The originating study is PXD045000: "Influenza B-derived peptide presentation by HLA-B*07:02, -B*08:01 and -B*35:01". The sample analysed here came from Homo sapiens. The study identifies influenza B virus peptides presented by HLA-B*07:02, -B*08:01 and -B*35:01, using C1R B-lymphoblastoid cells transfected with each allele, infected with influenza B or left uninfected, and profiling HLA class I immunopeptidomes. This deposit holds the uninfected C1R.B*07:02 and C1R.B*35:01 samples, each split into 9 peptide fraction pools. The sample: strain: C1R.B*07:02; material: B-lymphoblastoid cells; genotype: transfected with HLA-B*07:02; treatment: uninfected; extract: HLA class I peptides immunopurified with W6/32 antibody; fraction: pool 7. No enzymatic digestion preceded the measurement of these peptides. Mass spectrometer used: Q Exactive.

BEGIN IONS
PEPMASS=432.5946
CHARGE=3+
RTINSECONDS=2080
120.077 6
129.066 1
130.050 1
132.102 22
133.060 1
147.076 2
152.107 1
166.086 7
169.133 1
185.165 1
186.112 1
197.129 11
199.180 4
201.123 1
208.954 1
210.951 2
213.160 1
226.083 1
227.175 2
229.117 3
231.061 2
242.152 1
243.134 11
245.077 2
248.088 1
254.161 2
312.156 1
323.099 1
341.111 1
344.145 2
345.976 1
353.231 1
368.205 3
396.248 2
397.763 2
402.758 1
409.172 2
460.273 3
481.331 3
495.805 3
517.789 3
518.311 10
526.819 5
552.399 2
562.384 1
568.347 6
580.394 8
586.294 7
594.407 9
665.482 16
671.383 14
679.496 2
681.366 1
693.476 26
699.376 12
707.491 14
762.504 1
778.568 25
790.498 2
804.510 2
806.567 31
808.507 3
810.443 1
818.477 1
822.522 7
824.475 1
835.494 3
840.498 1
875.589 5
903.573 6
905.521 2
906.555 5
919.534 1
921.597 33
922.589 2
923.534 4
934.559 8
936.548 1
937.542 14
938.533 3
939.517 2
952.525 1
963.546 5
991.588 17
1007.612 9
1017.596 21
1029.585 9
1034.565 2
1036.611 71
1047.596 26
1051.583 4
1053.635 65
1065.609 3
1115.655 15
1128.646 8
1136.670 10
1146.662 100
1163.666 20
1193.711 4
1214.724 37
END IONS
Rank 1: VPRKVIIDDQL
Estimated confidence: confident, 99%
Close rivals: n/a
Mods: none
Molecular formula: C58H102N16O17
Matched intensity: 47%
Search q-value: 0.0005
Source protein: Calpain-7 (CAPN7, Q9Y6W3)
Protein positions: 341-351
Measured neutral mass: 1294.762 Da
Explained peaks:
  132.102 y1
  197.129 b2
  353.231 b3
  481.331 b4
  580.394 b5
  693.476 b6
  806.567 b7
  921.597 b8
  1036.611 b9
  242.152 y2-H2O
  243.134 y2-NH3
  562.384 b5-H2O
  903.573 b8-H2O
  1146.662 b10-H2O
  169.133 a2
  552.399 a5
  665.482 a6
  778.568 a7
  344.145 int. IDD
  594.407 int. PRKVI
  707.491 int. PRKVII
Looks chimeric with: RPNLPRTVTQL (3+, m/z 432.26): b2 254.161, b3 368.205, b7 835.494, b8 934.559, b10 1163.666